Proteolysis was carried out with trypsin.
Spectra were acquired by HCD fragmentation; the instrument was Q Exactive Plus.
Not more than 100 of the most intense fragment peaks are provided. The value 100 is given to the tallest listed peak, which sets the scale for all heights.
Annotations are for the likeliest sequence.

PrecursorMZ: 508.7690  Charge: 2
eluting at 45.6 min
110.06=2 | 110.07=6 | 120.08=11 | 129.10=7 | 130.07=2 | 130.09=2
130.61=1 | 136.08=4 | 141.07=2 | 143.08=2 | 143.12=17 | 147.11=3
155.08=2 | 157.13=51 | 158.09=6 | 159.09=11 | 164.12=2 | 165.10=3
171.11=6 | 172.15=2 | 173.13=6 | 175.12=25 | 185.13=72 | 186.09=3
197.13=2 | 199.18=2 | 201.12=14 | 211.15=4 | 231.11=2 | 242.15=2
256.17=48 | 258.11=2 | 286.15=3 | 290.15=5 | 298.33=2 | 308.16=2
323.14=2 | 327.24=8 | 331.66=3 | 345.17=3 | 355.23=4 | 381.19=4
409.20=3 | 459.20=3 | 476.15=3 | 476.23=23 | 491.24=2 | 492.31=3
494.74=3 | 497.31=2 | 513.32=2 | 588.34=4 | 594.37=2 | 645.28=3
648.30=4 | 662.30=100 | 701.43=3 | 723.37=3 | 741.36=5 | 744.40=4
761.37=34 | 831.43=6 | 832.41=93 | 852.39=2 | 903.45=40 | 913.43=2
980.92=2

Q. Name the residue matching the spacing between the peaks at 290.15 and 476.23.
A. A gap of 186.08 fits tryptophan (W), residue mass 186.08.

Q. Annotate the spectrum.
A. {"143.08": "internal AA", "143.12": "internal AV-CO", "157.13": "a2", "158.09": "y1-NH3", "159.09": "imm. W", "171.11": "internal AV", "175.12": "y1", "185.13": "b2", "242.15": "internal AAV", "256.17": "b3", "286.15": "internal VW", "290.15": "y2", "323.14": "y4-NH3²⁺", "327.24": "a4", "331.66": "y4²⁺", "355.23": "b4", "381.19": "y5²⁺", "459.20": "y3-NH3", "476.23": "y3", "645.28": "y4-NH3", "662.30": "y4", "761.37": "y5", "832.41": "y6", "903.45": "y7"}

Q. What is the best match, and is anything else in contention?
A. LAAVWWDR, probability 0.99

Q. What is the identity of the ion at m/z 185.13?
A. The peak at m/z 185.13 belongs to b2, i.e. the first 2 residues (LA), charge 1+.

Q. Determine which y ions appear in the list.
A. y1, y2, y3, y4, y5, y6 and y7.

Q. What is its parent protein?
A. Josephin-2 (JOSD2, Q8TAC2), residues 82 to 89.